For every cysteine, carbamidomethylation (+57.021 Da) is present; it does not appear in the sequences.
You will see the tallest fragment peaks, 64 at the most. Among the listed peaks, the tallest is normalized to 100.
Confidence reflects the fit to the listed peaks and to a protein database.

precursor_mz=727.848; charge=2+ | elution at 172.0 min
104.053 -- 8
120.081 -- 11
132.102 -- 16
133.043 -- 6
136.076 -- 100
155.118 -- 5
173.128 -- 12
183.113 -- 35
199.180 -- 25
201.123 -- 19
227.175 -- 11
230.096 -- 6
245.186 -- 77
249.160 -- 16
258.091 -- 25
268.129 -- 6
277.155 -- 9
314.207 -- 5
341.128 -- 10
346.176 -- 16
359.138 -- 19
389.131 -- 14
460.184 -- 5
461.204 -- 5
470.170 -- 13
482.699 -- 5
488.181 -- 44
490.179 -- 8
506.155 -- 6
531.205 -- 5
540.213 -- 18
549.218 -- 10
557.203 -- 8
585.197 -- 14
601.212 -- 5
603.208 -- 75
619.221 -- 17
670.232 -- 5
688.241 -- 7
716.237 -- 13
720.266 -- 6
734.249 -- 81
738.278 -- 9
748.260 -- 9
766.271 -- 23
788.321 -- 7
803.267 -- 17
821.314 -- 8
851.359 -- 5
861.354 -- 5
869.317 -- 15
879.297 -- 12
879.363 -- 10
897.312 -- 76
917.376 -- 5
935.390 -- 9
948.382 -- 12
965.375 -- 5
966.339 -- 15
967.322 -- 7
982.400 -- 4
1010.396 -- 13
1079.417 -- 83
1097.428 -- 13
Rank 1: MPCTEDYLSLIL (confident)
Modified residues: only the fixed ones; Molecular formula: C64H103N13O21S2; Monoisotopic mass: 1453.6833 Da; Bond coverage: 9 of 11; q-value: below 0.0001; Neutral mass: 1453.681 Da
What each peak is: 104.053 immonium M, 132.102 y(1), 133.043 immonium C(cam), 136.076 immonium Y, 173.128 int. LS-CO, 183.113 int. LS-H2O, 201.123 int. LS, 227.175 y(2)-H2O, 230.096 int. PC-CO, 245.186 y(2), 249.160 int. YL-CO, 258.091 int. PC, 277.155 int. YL, 314.207 int. LSL, 341.128 int. PCT-H2O, 359.138 int. PCT, 389.131 b(3), 488.181 int. PCTE, 490.179 b(4), 506.155 int. CTED, 601.212 b(5)-H2O, 603.208 int. PCTED, 619.221 b(5), 716.237 b(6)-H2O, 734.249 b(6), 766.271 int. PCTEDY, 869.317 a(7), 879.297 b(7)-H2O, 897.312 b(7), 982.400 a(8), 1010.396 b(8), 1079.417 b(9)-H2O, 1097.428 b(9)

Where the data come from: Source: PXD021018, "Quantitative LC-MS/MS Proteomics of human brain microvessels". Material from Homo sapiens was analysed. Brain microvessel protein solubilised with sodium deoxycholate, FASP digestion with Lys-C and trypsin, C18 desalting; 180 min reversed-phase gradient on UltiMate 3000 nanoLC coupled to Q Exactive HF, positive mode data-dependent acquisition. Experimental condition: material: brain microvessels; extract: tryptic peptides (FASP). Proteins were proteolysed with trypsin. Acquisition details: instrument Q Exactive HF, fragmentation HCD.